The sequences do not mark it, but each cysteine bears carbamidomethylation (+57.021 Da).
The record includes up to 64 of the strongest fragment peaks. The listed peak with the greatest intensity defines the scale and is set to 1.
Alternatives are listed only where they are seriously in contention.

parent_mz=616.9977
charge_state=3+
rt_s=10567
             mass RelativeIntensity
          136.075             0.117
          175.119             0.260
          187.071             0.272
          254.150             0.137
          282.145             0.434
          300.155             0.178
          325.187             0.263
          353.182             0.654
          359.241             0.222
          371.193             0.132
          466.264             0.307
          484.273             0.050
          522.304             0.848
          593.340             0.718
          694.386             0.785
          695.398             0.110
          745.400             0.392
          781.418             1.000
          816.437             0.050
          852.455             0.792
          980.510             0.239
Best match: EGLALLNGTQASTAYALR, very strong
Chemical formula: C80H133N23O27 | Matched intensity: 88% | Bonds covered: 12 of 17 | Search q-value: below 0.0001 | From protein: Histidine ammonia-lyase (hutH, Q88CZ7) | Protein positions: 190-207 | Order taken from the database: E1-G2, L6-T9, A16-L17
Peak annotations:
imm. Y	136.075
y(1)	175.119
b(2)	187.071
b(3)-18	282.145
b(3)	300.155
b(4)-18	353.182
y(3)	359.241
b(4)	371.193
b(5)-18	466.264
b(5)	484.273
y(4)	522.304
y(5)	593.340
y(6)	694.386
y(7)	781.418
y(8)	852.455
y(9)	980.510

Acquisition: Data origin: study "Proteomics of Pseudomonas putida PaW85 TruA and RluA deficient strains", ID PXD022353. organism=Pseudomonas putida KT2440. The sample: strain: PaW85 (KT2440 isogenic); material: whole cells; genotype: rluA deletion; medium: M9 glucose + casamino acids; time: mid-log phase. Digestion protease: trypsin. The instrument in this experiment was LTQ Orbitrap XL.